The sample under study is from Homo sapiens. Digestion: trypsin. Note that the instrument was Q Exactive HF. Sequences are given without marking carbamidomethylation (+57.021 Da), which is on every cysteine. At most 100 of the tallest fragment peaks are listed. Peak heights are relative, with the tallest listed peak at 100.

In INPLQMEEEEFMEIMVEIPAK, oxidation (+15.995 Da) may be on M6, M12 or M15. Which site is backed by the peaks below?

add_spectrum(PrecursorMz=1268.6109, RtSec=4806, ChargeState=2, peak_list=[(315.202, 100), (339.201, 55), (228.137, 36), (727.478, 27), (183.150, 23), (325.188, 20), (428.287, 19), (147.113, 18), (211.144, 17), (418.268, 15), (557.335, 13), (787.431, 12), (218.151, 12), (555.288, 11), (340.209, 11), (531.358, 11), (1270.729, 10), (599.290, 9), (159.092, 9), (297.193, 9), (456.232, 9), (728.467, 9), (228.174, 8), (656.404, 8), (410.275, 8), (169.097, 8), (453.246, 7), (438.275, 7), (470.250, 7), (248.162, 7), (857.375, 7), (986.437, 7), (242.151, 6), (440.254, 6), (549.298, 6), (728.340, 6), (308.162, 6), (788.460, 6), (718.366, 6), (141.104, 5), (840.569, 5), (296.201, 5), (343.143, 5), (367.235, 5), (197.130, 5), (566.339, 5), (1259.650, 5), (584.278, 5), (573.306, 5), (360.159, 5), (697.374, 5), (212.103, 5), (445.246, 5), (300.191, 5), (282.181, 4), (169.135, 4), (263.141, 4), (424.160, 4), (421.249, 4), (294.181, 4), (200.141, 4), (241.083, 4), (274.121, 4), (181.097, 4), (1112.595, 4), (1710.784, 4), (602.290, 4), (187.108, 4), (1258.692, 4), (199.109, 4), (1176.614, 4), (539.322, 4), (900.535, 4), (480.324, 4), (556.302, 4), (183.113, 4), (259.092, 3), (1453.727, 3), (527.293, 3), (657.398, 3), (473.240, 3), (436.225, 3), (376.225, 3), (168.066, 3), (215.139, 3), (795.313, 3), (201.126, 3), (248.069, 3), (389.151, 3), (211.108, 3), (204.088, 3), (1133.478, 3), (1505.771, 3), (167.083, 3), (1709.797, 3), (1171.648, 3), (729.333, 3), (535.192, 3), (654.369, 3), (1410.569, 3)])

With the modification at M12, the peptide reads INPLQMEEEEFM[+15.9949]EIMVEIPAK. Ion(s) y7 at 787.431 and y8 at 900.535: match for M12, no match for M15. Ion evidence (b6 at 697.374, y10 at 1176.614 and y14 at 1710.784) fits M12, not M6.

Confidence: secure, 98%
Ions assigned: y1 = 147.113; a2 = 200.141; y2-NH3 = 201.126; b2-NH3 = 211.108; y2 = 218.151; b2 = 228.137; int. IPA = 282.181; a3 = 297.193; b3-NH3 = 308.162; y3 = 315.202; b3 = 325.188; int. MVE = 360.159; int. QME = 389.151; b4-NH3 = 421.249; y4 = 428.287; b4 = 438.275; int. NPLQ = 453.246; y5-H2O = 539.322; b5-NH3 = 549.298; y5 = 557.335; b5 = 566.339; int. PLQME = 599.290; y6 = 656.404; b6 = 697.374; y7 = 787.431; y8 = 900.535; y10 = 1176.614; y14 = 1710.784